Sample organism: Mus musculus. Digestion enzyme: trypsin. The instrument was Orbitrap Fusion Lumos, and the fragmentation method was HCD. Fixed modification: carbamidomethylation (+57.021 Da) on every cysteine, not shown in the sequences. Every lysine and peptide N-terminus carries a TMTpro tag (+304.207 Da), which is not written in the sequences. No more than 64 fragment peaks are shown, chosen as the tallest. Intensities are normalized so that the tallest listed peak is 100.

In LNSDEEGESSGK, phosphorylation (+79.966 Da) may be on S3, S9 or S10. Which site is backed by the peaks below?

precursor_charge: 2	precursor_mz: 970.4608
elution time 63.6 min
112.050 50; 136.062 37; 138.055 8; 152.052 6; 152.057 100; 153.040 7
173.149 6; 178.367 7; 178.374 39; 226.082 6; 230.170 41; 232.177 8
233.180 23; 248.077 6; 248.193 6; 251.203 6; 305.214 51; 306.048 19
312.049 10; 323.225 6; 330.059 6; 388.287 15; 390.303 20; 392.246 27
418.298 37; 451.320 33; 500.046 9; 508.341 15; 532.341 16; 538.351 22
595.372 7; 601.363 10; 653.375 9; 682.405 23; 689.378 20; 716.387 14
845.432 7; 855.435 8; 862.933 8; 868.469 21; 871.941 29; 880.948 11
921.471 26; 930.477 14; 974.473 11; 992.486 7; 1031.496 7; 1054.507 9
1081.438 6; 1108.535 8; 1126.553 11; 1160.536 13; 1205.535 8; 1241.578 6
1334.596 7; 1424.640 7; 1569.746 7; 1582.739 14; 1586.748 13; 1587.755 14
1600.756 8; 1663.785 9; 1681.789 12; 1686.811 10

Agreement with y4 at 682.405, y6 at 868.469 and y8 at 1126.553 is found for S3 but not for S9. Checked against y4 at 682.405, y6 at 868.469 and y8 at 1126.553: S3 fits, no fit for S10. So it is S3: LNS[Phospho]DEEGESSGK.

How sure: 99%
Interpreted peaks: 305.214 -> whole tag, 390.303 -> a1, 418.298 -> b1, 451.320 -> y1, 508.341 -> y2, 532.341 -> b2, 595.372 -> y3, 601.363 -> b3-H3PO4, 682.405 -> y4, 716.387 -> b4-H3PO4, 845.432 -> b5-H3PO4, 868.469 -> y6, 921.471 -> precursor-H3PO4^2, 974.473 -> b6-H3PO4, 1031.496 -> b7-H3PO4, 1108.535 -> y8-H2O, 1126.553 -> y8, 1160.536 -> b8-H3PO4, 1241.578 -> y9, 1334.596 -> b10-H3PO4, 1424.640 -> y11-H3PO4